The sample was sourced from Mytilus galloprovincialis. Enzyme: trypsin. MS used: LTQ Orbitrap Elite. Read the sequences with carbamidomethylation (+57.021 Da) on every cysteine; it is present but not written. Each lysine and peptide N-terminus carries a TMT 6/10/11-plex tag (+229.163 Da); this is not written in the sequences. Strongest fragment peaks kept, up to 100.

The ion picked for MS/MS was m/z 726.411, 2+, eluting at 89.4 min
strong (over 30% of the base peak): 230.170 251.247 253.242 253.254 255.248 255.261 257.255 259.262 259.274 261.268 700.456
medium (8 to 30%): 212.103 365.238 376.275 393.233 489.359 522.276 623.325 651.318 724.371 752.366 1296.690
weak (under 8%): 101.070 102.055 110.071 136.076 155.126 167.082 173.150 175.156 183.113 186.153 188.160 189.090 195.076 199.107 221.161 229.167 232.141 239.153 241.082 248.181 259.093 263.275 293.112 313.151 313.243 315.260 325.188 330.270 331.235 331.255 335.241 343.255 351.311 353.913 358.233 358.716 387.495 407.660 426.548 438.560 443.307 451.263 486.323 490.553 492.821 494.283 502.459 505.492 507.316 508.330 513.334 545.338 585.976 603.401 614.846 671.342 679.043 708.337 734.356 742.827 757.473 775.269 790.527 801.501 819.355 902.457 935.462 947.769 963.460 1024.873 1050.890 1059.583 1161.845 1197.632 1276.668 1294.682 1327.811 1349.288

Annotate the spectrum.
376.275	y1
489.359	y2
603.401	y3
700.456	y4
801.501	y5
1059.583	y7
393.233	b1
522.276	b2
651.318	b3
752.366	b4
963.460	b6
734.356	b4-H2O
365.238	a1
494.283	a2
623.325	a3
724.371	a4
935.462	a6
102.055	immonium E
136.076	immonium Y
230.170	whole tag

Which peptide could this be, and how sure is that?
- YEETPNLK	99%

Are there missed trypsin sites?
Count: 0.

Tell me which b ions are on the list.
b1, b2, b3, b4 and b6.

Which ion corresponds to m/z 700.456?
The m/z 700.456 peak is y4, meaning the last 4 residues (PNLK), charge 1+.